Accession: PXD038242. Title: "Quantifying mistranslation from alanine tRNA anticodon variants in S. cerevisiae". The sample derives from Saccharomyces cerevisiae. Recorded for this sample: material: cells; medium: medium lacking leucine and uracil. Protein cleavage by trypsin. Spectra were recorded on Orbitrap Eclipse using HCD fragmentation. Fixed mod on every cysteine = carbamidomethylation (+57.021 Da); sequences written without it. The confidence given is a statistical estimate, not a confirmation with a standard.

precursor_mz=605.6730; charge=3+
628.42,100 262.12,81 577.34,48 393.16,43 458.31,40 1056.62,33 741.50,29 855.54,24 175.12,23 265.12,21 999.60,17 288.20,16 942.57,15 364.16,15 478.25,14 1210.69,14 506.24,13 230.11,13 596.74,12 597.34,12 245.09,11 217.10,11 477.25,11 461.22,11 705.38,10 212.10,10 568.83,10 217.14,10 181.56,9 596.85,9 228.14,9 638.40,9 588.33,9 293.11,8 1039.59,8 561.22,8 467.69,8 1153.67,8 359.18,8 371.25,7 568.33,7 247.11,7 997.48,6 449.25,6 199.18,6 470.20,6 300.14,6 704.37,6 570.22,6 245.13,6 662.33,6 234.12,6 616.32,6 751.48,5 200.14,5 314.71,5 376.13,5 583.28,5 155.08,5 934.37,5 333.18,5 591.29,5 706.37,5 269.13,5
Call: FNMIVGPGGSNIK(ac)K(ac)IR [90%]
Elemental formula: C81H135N23O22S | Monoisotopic mass: 1813.9873 Da | Bonds covered: 14 of 15 | Neutral mass: 1813.997 Da | Residues whose order the peaks leave open: F1-N2
Fragment assignments: y1 +R = 175.12; y2 +I = 288.20; y3 +K(ac) = 458.31; y4 +K(ac) = 628.42; y4^2 = 314.71; y5 +I = 741.50; y5^2 = 371.25; y6 +N = 855.54; y7 +S = 942.57; y8 +G = 999.60; y9 +G = 1056.62; y10 +P = 1153.67; y10^2 = 577.34; y11 +G = 1210.69; b2 +FN = 262.12; b3 +M = 393.16; b4 +I = 506.24; b6 +VG = 662.33; y9-17 = 1039.59; y10-18^2 = 568.33; y10-17^2 = 568.83; y11-18^2 = 596.85; b2-17 = 245.09; b3-17 = 376.13; a2 = 234.12; a4 = 478.25; int. GP = 155.08; int. NI-28 = 200.14; int. GPG = 212.10; int. MI-28 = 217.14; int. NI = 228.14; int. MI = 245.13; int. GPGG = 269.13; int. NMI = 359.18; y11-18^2 isotope = 597.34